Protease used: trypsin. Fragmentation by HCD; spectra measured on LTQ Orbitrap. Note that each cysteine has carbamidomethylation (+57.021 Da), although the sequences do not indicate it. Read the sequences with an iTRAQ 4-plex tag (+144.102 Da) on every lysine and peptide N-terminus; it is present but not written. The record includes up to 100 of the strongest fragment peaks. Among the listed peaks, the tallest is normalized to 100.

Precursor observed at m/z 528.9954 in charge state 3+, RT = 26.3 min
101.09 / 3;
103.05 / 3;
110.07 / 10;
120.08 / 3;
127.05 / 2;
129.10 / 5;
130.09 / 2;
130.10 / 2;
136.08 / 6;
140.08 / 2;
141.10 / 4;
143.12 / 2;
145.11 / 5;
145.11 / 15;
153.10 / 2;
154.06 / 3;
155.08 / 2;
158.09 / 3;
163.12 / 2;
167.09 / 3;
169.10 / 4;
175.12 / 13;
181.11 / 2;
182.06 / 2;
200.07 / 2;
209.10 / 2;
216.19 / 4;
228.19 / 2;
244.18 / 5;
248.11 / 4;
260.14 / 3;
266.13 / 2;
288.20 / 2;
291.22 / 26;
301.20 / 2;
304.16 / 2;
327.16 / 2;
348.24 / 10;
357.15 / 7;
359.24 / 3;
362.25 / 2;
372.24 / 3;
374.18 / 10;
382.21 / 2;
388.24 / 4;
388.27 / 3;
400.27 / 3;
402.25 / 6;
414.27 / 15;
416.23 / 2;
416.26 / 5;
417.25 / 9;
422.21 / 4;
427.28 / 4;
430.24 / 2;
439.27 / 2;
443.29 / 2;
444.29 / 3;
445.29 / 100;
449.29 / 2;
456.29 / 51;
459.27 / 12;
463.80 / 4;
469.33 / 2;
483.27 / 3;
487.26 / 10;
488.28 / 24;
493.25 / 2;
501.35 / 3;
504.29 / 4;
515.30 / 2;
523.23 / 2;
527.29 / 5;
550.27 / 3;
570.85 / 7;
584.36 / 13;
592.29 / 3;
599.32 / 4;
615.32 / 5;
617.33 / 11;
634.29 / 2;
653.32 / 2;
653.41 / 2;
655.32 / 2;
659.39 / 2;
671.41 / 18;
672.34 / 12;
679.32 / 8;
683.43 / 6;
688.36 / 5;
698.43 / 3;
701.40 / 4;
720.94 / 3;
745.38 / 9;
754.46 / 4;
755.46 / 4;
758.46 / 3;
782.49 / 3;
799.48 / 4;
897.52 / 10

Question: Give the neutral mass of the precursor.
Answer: Subtract 1.00728 from the m/z and multiply the result by 3: 1583.964 Da.

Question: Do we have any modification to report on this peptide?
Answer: None to report.

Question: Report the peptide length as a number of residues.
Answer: Its length is 11 residues.

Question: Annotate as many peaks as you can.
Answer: y1 +K at 291.22, y2 +G at 348.24, y3 +P at 445.29, y5 +VD at 659.39, y6 +V at 758.46, y10^2 at 671.41, b1 +V at 244.18, b5^2 at 414.27, b6^2 +V at 463.80, b8^2 +VD at 570.85, y3-18 at 427.28, a1 at 216.19, internal PVK at 469.33, internal PVKD at 584.36, internal PVKDV at 683.43, internal PVKDVV at 782.49

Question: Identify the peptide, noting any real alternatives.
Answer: VPVKDVVDPGK
Match confidence: 0.99

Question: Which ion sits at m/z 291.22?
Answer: Assignment for m/z 291.22: y1, i.e. the last residue (K), charge 1+.